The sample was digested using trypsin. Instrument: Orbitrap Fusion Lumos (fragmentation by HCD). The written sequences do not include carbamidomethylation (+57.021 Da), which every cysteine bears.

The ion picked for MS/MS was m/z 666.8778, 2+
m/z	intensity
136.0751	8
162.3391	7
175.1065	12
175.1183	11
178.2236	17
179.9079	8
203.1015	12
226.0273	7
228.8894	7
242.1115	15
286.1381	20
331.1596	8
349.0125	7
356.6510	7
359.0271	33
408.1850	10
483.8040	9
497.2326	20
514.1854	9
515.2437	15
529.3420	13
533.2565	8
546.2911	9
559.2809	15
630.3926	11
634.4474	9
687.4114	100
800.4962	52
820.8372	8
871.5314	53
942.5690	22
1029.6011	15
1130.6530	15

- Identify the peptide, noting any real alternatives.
  TTTSAAIGTGLALR (prob. 0.99)

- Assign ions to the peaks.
  175.1065 (a2); 175.1183 (y1); 203.1015 (b2); 286.1381 (b3-H2O); 331.1596 (internal-TSAA); 515.2437 (b6-H2O); 529.3420 (y5); 533.2565 (b6); 630.3926 (y6); 687.4114 (y7); 800.4962 (y8); 871.5314 (y9); 942.5690 (y10); 1029.6011 (y11); 1130.6530 (y12)